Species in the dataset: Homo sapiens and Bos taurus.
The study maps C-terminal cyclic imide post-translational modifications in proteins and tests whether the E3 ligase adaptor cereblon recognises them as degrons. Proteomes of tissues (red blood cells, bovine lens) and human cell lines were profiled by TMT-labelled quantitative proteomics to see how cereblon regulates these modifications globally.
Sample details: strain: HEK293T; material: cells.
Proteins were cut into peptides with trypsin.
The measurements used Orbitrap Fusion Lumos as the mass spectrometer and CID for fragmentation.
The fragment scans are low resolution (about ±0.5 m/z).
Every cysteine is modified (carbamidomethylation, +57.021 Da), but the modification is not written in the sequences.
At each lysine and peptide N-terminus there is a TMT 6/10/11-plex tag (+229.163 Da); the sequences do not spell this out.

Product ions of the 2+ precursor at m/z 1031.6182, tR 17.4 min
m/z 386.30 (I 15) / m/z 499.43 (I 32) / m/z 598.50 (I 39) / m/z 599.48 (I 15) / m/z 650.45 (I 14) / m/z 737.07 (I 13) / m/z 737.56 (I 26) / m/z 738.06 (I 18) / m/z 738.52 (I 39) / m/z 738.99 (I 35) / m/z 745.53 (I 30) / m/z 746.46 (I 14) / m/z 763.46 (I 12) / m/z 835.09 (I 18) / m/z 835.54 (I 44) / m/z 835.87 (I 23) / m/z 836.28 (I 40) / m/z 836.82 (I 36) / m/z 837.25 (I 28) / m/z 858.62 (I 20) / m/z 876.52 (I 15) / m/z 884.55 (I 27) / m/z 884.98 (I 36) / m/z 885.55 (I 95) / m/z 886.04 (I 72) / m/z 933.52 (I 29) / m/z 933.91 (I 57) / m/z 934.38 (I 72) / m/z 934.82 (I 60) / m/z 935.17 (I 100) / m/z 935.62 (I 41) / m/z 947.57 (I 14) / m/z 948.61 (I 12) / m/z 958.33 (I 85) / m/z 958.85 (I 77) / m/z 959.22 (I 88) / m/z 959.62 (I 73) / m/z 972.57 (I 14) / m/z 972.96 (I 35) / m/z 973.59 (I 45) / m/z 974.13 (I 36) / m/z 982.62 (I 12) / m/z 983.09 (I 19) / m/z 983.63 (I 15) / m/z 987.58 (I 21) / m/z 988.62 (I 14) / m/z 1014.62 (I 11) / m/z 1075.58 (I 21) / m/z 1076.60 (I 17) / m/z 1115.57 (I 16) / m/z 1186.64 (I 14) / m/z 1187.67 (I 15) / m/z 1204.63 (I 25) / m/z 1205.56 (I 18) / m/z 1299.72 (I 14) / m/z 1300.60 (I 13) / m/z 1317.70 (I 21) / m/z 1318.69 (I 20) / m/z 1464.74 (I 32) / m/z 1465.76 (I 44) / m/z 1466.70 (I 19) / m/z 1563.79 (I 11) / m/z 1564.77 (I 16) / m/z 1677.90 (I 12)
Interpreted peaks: y5 650.45 | y6 763.46 | y7 876.52 | y8 947.57 | y9 1075.58 | y10 1204.63 | y11 1317.70 | y12 1464.74 | y13 1563.79 | b2 386.30 | b3 499.43 | b4 598.50 | b5 745.53 | b6 858.62 | b7 987.58 | b8 1115.57 | y10-NH3 1187.67 | b9 or y10-H2O 1186.64 | b10 or y11-H2O 1299.72 | b4 13C 599.48 | b5 13C 746.46 | b7 13C 988.62 | y9 13C 1076.60 | y10 13C 1205.56 | y11 13C 1318.69
Possible peptides: {"GVLVFLEQALIQYALR": 0.99}
Mods: only the fixed ones
Elemental formula: C95[13C]4H161N22[15N]O24
Matched intensity: 24%
Backbone bonds with an ion: 10 of 15
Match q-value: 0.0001
Organism: Homo sapiens
Measured neutral mass: 2061.222 Da